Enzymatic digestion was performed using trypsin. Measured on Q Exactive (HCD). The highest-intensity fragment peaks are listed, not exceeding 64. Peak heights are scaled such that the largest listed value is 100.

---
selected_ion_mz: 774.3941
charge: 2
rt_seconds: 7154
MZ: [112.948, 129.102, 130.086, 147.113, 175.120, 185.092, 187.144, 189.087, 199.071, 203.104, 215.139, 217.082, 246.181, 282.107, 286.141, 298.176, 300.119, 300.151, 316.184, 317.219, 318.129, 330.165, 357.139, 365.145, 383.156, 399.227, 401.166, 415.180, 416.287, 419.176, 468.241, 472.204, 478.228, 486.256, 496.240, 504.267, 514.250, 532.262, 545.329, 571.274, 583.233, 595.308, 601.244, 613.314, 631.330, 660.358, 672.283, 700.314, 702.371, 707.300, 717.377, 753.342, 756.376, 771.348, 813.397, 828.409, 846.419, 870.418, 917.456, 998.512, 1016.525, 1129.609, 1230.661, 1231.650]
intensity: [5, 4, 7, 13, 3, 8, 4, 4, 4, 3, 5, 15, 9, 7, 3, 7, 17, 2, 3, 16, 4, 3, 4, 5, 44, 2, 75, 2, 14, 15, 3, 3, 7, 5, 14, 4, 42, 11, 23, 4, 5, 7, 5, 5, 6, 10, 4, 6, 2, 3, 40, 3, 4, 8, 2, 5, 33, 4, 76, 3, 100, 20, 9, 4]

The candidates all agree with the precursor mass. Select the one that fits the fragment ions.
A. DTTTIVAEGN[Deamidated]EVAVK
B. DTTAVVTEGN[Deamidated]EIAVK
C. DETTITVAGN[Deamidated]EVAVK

Choose A, DTTTIVAEGN[Deamidated]EVAVK.

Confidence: high, 99%
Marked peaks: 129.102 [y1-H2O]; 130.086 [y1-NH3]; 147.113 [y1]; 185.092 [internal TT-H2O]; 187.144 [internal TI-CO]; 189.087 [a2]; 199.071 [b2-H2O]; 203.104 [internal TT]; 215.139 [internal TI]; 217.082 [b2]; 246.181 [y2]; 298.176 [internal TTI-H2O]; 300.119 [b3-H2O]; 316.184 [internal TTI]; 317.219 [y3]; 318.129 [b3]; 399.227 [internal EVAV]; 401.166 [b4-H2O]; 415.180 [internal N[Deamidated]EVA]; 416.287 [y4]; 419.176 [b4]; 504.267 [a5]; 514.250 [b5-H2O]; 532.262 [b5]; 545.329 [y5]; 613.314 [b6-H2O]; 631.330 [b6]; 660.358 [y6]; 702.371 [b7]; 717.377 [y7]; 813.397 [b8-H2O]; 828.409 [y8-H2O]; 846.419 [y8]; 870.418 [b9-H2O]; 917.456 [y9]; 998.512 [y10-H2O]; 1016.525 [y10]; 1129.609 [y11]; 1230.661 [y12]